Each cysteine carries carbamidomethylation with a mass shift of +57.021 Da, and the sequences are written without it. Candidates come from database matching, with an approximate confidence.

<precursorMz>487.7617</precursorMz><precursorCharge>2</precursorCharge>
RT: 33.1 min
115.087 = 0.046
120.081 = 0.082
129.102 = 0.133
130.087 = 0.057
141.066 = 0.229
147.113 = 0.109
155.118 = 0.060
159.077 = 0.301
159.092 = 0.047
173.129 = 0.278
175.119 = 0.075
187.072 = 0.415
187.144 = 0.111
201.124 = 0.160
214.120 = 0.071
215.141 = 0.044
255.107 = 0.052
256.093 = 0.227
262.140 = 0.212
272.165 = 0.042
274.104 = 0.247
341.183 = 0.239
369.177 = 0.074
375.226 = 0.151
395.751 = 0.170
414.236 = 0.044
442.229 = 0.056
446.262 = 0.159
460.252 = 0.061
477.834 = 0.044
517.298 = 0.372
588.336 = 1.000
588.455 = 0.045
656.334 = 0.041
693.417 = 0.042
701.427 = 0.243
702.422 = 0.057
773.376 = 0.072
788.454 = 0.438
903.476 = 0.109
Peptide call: AN[+0.9840]SLAAALDK
Est. probability: 99%
Intensity explained: 74%; Bond coverage: 9 of 9; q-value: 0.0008; Organism: Mus musculus; Observed mass: 973.509 Da
Annotated peaks: 129.102 is y1-18; 130.087 is y1-17; 147.113 is y1; 159.077 is a2; 173.129 is internal SL-28; 187.072 is b2; 201.124 is internal SL; 214.120 is internal AAA; 256.093 is b3-18; 262.140 is y2; 274.104 is b3; 369.177 is b4-18; 375.226 is y3; 446.262 is y4; 517.298 is y5; 588.336 is y6; 701.427 is y7; 788.454 is y8; 903.476 is y9

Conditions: The sample analysed here came from Mus musculus. The sample: material: primary myoblasts; genotype: floxed control (Tnf flox); time: 2 days differentiation; extract: nuclear protein fraction. The protein sample was treated with trypsin for digestion. The instrument was Orbitrap Exploris 480, and the fragmentation method was HCD.